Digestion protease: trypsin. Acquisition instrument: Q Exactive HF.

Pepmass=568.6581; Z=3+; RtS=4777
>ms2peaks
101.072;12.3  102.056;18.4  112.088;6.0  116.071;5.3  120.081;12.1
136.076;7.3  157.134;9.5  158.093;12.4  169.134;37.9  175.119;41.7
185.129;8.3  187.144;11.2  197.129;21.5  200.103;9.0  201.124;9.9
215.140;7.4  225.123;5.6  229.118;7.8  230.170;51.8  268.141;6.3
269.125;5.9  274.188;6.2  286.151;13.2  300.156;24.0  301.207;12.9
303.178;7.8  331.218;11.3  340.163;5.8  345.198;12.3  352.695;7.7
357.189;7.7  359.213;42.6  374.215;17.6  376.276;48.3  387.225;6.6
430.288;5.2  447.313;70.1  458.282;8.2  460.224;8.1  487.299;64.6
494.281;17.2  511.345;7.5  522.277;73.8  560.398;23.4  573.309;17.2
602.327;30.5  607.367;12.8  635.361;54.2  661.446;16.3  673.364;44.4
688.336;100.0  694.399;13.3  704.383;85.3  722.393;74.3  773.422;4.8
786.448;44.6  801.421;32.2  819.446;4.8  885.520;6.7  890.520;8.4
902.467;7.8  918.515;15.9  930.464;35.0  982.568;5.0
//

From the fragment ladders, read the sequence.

A precursor at m/z 568.6581 with charge 3+ means a neutral mass of 1702.952 Da.

Take water plus a proton (19.018) as the start and read the y series from the C-terminus:
y1 175.119: +156.101 = R
y2 303.178: +128.059 = Q
y3 374.215: +71.037 = A
y4 487.299: +113.084 = L/I
y5 602.327: +115.028 = D
y6 673.364: +71.037 = A
y7 786.448: +113.084 = L/I
y8 885.520: +99.072 = V
y9 982.568: +97.048 = P
Step from the last y ion to MH+: 721.39 = a stretch of undetermined residues

b series, reading in from the N-terminus, initial value a proton (1.007):
b1 359.213: +358.206 = E with the terminal +229.16
b2 522.277: +163.064 = Y
b3 635.361: +113.084 = L/I
b4 722.393: +87.032 = S
b5 819.446: +97.053 = P
b6 918.515: +99.069 = V

Calculated mass 1702.946 Da; matched peptide (tmt)-EYLSPVLADLAQR. The steps do not tell L from I, so the letters chosen there are not shown by the ladders.

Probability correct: 99%
Annotation:
704.383 b4-H2O+
722.393 b4+
522.277 b2+
487.299 y4+
635.361 b3+
230.170 intact tag
786.448 y7+
673.364 y6+
359.213 b1+
175.119 y1+
169.134 internal-PV-CO
602.327 y5+
300.156 internal-LAD
197.129 internal-PV
102.056 immonium E
374.215 y3+
494.281 a2+
918.515 b6+
694.399 a4+
286.151 y2-NH3+
607.367 a3+
158.093 y1-NH3+
101.072 immonium Q
331.218 a1+
201.124 internal-LS
157.134 internal-LA-CO
200.103 internal-AQ
890.520 a6+
185.129 internal-LA
229.118 internal-DL
303.178 y2+
357.189 y3-NH3+
136.076 immonium Y
885.520 y8+
112.088 immonium R-NH3
982.568 y9+
819.446 b5+
Probably mixed in: (tmt)-DIDDLELTLAK(tmt), charge 3, m/z 568.67; its peaks: y1+ 376.276, y2+ 447.313, b2+ 458.282, y3+ 560.398, b3+ 573.309, y4+ 661.446, b4+ 688.336, b5+ 801.421, b6+ 930.464